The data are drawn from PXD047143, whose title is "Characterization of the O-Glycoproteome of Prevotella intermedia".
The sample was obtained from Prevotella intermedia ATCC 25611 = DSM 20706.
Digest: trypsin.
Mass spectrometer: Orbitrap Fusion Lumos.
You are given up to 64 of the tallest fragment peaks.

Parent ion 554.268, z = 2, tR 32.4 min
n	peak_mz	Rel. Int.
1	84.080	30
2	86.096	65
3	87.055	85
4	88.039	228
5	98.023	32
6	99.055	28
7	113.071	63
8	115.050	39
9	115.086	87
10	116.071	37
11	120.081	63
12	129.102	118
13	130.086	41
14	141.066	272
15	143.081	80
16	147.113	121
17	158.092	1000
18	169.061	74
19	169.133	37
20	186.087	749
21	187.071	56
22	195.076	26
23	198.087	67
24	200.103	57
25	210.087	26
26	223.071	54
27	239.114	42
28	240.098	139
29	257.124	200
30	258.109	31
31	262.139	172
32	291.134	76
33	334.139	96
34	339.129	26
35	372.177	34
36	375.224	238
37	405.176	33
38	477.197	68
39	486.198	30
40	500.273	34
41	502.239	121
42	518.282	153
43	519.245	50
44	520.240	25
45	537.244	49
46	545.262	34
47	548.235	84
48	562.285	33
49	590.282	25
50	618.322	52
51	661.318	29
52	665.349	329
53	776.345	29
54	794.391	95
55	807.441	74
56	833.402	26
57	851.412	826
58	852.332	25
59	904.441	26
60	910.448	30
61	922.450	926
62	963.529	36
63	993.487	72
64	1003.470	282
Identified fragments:
- y1 +K, 147.113
- y2 +D, 262.139
- y3 +L, 375.224
- y4 +E[Methyl], 518.282
- y5 +F, 665.349
- y6 +E, 794.391
- y7 +G, 851.412
- y8 +A, 922.450
- y9 +A, 993.487
- b2 +NA, 186.087
- b3 +A, 257.124
- y1-H2O, 129.102
- y1-NH3, 130.086
- y4-H2O, 500.273
- y7-H2O, 833.402
- y8-H2O, 904.441
- b2-NH3, 169.061
- b3-H2O, 239.114
- b3-NH3, 240.098
- a1, 87.055
- a2, 158.092
- parent-H2O^2, 545.262
- int AA-CO, 115.086
- int AA, 143.081
- int GE, 187.071
- int AAG, 200.103
- int AGE, 258.109
- int FE[Methyl], 291.134
- int GEF, 334.139
- int E[Methyl]LD, 372.177
- int AGEF, 405.176
- int GEFE[Methyl], 477.197
- int FE[Methyl]LD, 519.245
- immonium K-NH3, 84.080
- immonium L/I, 86.096
- immonium D, 88.039
- immonium F, 120.081
ID: NAAGEFE[Methyl]LDK
Certainty: probable
Modifications: methylation on E7
Elemental formula: C48H74N12O18
Matched intensity: 80%
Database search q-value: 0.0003
Neutral mass: 1106.521 Da